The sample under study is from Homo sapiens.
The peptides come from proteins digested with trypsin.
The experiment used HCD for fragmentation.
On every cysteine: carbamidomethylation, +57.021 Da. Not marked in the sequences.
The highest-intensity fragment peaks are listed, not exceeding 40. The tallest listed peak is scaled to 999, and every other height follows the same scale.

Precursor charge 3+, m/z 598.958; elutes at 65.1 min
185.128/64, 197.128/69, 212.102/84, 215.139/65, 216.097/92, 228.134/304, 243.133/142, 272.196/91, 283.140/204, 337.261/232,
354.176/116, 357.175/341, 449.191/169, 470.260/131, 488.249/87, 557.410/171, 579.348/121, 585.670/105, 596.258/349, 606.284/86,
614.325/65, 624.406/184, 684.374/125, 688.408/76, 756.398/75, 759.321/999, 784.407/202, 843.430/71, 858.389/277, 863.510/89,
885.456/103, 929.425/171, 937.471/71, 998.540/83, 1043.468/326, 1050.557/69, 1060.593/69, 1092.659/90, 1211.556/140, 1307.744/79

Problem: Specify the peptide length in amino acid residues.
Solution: It contains 15 residues.

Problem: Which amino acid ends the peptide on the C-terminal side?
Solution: Arginine, written R.

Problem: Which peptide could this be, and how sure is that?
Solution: (+43.01)-AIELNPANAVYFCNR - confident

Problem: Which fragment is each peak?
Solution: 212.102: NP internal, 215.139: IE-CO internal, 228.134: b2, 243.133: IE internal, 283.140: NPA internal, 354.176: PANA internal, 357.175: b3, 449.191: y3, 470.260: b4, 596.258: y4, 606.284: y10++, 759.321: y5, 858.389: y6, 929.425: y7, 937.471: b9, 1043.468: y8, 1211.556: y10

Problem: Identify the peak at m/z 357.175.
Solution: Assignment for m/z 357.175: b3, i.e. the first 3 residues (AIE), charge 1+.